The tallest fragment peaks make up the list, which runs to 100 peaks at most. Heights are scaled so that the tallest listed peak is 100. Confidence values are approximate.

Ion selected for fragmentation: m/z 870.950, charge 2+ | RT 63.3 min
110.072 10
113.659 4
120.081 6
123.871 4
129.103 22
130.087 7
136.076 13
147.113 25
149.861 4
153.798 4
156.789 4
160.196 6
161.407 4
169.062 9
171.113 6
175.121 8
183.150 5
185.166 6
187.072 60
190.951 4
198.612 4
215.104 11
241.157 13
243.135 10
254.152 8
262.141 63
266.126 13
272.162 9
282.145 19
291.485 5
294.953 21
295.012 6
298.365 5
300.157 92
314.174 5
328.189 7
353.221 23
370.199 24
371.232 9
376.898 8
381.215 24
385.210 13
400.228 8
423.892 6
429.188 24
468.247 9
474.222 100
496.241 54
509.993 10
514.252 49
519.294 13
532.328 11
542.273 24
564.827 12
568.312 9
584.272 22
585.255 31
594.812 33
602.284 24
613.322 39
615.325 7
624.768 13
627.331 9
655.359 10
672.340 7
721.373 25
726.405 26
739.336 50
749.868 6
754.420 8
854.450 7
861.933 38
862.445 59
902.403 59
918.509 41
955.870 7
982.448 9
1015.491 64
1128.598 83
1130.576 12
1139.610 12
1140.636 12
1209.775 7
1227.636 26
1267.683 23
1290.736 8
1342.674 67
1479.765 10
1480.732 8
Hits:
- EGLVDVILYHQPDDK (high)
Modifications: none
Theoretical neutral mass: 1739.8730 Da
Matched intensity: 69%
Protein match: Heterogeneous nuclear ribonucleoprotein R (HNRNPR, O43390)
Residues: 271-285
Residues the ladder does not order: E1-G2, P12-D13
Assignments: 110.072 -> immonium H | 129.103 -> y1-H2O | 130.087 -> y1-NH3 | 136.076 -> immonium Y | 147.113 -> y1 | 169.062 -> b2-H2O | 171.113 -> int. GL | 187.072 -> b2 | 215.104 -> int. VD | 262.141 -> y2 | 266.126 -> int. HQ | 272.162 -> a3 | 282.145 -> b3-H2O | 300.157 -> b3 | 314.174 -> int. VDV | 328.189 -> int. LVD | 381.215 -> b4-H2O | 385.210 -> int. GLVD | 429.188 -> int. YHQ | 474.222 -> y4 | 496.241 -> b5-H2O | 514.252 -> b5 | 542.273 -> int. LYHQ | 584.272 -> y5-H2O | 585.255 -> y5-NH3 | 602.284 -> y5 | 613.322 -> b6 | 721.373 -> y12^2+ | 726.405 -> b7 | 739.336 -> y6 | 861.933 -> prec-H2O^2+ | 862.445 -> prec-NH3^2+ | 902.403 -> y7 | 1015.491 -> y8 | 1139.610 -> b10 | 1227.636 -> y10 | 1267.683 -> b11 | 1342.674 -> y11 | 1479.765 -> b13

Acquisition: The sample was sourced from Homo sapiens. MS/MS fragmentation: HCD.